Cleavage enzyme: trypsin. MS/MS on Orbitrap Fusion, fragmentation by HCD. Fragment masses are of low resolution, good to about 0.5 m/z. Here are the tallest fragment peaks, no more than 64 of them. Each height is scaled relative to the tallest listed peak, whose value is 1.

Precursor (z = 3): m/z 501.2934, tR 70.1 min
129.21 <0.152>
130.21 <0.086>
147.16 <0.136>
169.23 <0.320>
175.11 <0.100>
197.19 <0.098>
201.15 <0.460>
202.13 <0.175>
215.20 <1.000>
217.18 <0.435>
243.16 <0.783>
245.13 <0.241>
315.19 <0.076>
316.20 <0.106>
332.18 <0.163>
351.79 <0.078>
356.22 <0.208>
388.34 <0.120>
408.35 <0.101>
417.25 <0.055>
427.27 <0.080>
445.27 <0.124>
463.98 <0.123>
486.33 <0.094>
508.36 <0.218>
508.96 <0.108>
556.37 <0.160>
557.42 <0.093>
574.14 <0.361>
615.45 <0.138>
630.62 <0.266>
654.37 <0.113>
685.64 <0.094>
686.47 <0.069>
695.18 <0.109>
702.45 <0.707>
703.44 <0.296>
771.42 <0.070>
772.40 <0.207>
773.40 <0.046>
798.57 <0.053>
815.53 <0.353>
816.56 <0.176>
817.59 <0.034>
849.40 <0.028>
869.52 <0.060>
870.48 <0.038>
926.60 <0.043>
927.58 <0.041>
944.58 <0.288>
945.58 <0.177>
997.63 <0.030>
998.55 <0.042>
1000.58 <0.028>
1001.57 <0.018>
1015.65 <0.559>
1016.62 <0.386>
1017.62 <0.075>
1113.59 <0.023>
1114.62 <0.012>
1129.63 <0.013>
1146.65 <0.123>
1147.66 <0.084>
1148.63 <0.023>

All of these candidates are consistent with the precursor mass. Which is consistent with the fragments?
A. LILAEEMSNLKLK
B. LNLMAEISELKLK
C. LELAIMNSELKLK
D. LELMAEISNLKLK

(D)
Count of matched b and y ions: 10 for A, 8 for B, 13 for C and 19 for D.

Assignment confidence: secure
Fragment annotation: 129.21 = y1-H2O, 147.16 = y1, 215.20 = a2, 243.16 = b2, 351.79 = y6++, 356.22 = b3, 388.34 = y3, 408.35 = y7++, 463.98 = y8-H2O++ or y12+++, 508.36 = y9++, 574.14 = y10++, 615.45 = y5, 630.62 = y11++, 695.18 = y12++, 702.45 = y6, 703.44 = y6 isotope, 798.57 = y7-NH3, 815.53 = y7, 816.56 = y7 isotope, 869.52 = b8-H2O, 870.48 = b8-H2O isotope, 926.60 = y8-H2O, 944.58 = y8, 945.58 = y8 isotope, 997.63 = y9-H2O, 998.55 = y9-NH3, 1015.65 = y9, 1016.62 = y9 isotope, 1114.62 = b10, 1146.65 = y10, 1147.66 = y10 isotope